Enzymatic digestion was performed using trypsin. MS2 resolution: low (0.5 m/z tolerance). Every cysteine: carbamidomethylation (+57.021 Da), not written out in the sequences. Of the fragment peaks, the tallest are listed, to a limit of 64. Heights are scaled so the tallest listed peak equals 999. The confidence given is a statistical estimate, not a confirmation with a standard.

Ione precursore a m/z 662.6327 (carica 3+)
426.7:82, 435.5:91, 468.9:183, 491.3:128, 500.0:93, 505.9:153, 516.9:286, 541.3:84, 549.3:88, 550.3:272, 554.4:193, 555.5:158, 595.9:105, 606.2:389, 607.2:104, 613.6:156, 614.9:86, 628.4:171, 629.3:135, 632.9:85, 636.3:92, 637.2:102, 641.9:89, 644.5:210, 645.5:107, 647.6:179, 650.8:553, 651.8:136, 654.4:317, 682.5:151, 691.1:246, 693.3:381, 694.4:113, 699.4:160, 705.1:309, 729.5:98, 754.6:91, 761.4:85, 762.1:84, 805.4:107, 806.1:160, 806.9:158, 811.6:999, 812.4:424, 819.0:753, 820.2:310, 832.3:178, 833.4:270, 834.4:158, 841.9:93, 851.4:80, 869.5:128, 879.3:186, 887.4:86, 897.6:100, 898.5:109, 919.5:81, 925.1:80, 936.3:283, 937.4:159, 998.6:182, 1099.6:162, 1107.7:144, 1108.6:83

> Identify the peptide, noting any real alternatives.
1) SPCALVASTYGWSGNMER, 99%

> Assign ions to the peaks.
606.2 y5
693.3 y6
936.3 y8
550.3 y9++
691.1 b13++
644.5 y11++
554.4 b11++
879.3 y7
647.6 b12++
628.4 b6
699.4 b7
937.4 y8 isotope
1107.7 b11
694.4 y6 isotope
607.2 y5 isotope
729.5 y13++
841.9 b16++
549.3 y4
887.4 b9
1108.6 b11 isotope